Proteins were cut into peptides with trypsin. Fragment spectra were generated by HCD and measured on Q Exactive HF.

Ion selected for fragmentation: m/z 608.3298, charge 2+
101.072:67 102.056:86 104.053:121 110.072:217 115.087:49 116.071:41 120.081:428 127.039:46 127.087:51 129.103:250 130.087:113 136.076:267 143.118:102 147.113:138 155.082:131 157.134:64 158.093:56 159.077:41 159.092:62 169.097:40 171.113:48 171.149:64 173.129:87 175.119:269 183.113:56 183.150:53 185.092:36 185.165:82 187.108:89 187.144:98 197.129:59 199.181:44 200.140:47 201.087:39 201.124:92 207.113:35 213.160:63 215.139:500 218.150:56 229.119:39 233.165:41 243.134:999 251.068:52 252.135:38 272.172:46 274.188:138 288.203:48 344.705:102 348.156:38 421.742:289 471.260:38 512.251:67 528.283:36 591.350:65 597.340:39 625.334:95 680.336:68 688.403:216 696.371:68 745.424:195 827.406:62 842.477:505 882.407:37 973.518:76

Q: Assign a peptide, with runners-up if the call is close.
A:
#1 IEMPGPPYLAK (secure)

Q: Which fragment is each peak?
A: [(102.056, "Imm-E"), (104.053, "Imm-M"), (127.087, "PG-CO internal"), (129.103, "y1-H2O"), (130.087, "y1-NH3"), (136.076, "Imm-Y"), (147.113, "y1"), (155.082, "PG internal"), (200.140, "y2-H2O"), (201.124, "y2-NH3"), (215.139, "a2"), (218.150, "y2"), (243.134, "b2"), (252.135, "PGP internal"), (344.705, "y6 2+"), (421.742, "y8 2+"), (471.260, "PPYL internal"), (512.251, "PGPPY internal"), (591.350, "y5"), (625.334, "PGPPYL internal"), (688.403, "y6"), (745.424, "y7"), (842.477, "y8"), (973.518, "y9")]

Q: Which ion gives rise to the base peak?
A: m/z 243.134: b2, the first 2 residues (IE), charge 1+.

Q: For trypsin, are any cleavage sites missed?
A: It has none.

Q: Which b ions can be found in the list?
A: b2.

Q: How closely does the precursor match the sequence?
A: theoretical_mz=608.3257; error=+6.7 ppm.